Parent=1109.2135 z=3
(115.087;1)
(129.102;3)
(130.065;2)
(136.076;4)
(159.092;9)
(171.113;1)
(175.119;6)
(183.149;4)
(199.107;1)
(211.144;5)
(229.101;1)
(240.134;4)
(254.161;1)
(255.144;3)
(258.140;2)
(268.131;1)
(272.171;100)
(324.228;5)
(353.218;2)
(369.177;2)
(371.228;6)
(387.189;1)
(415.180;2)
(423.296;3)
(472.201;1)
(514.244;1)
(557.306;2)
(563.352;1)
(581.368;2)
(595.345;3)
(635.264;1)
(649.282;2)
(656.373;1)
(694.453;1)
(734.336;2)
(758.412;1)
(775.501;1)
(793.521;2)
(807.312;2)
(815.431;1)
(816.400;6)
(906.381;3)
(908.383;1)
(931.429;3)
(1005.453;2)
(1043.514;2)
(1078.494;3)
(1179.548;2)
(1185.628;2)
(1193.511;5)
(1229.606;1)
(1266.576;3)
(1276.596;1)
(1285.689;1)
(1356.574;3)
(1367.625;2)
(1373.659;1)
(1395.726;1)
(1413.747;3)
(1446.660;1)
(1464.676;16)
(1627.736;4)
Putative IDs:
#1 EKIPIIVGDYGPMWVYPTSTFDC(+57.02)VVADPR | 99%
Modifications: carbamidomethylation on C23 | Molecular formula: C153H229N35O44S2 | Calculated monoisotopic mass: 3324.6199 Da | Matched intensity: 85% | Backbone bonds with an ion: 18 of 28 | Order not fixed by the main ion series: E1-K2, P4-I5, G8-M13, W14-V15, V25-D27
Identified fragments:
m/z 272.171: y2
m/z 1464.676: y13
m/z 159.092: immonium W
m/z 175.119: y1
m/z 816.400: y7
m/z 371.228: b3
m/z 324.228: IPI internal
m/z 211.144: IP internal
m/z 1627.736: y14
m/z 240.134: b2-H2O
m/z 183.149: IP-CO internal
m/z 136.076: immonium Y
m/z 1078.494: y9
m/z 931.429: y8
m/z 1266.576: y11
m/z 595.345: PIIVGD internal
m/z 1413.747: b13
m/z 255.144: y2-NH3
m/z 423.296: PIIV internal
m/z 1367.625: y12
m/z 649.282: PTSTFD internal
m/z 581.368: b5
m/z 557.306: y5
m/z 415.180: PMW internal
m/z 258.140: b2
m/z 793.521: b7
m/z 1179.548: y10
m/z 353.218: b3-H2O
m/z 171.113: VA internal
m/z 514.244: PMWV internal
m/z 254.161: y2-H2O
m/z 694.453: b6
m/z 775.501: b7-H2O
m/z 199.107: PT internal
m/z 563.352: b5-H2O
m/z 656.373: y6
m/z 472.201: GPMW internal
m/z 1446.660: y13-H2O
m/z 1395.726: b13-H2O
m/z 387.189: PTST internal
m/z 229.101: PM internal

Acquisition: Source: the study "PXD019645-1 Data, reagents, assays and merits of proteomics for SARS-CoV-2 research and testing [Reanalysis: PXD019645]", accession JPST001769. The peptides result from digestion with trypsin. Acquisition instrument: Orbitrap Fusion Lumos.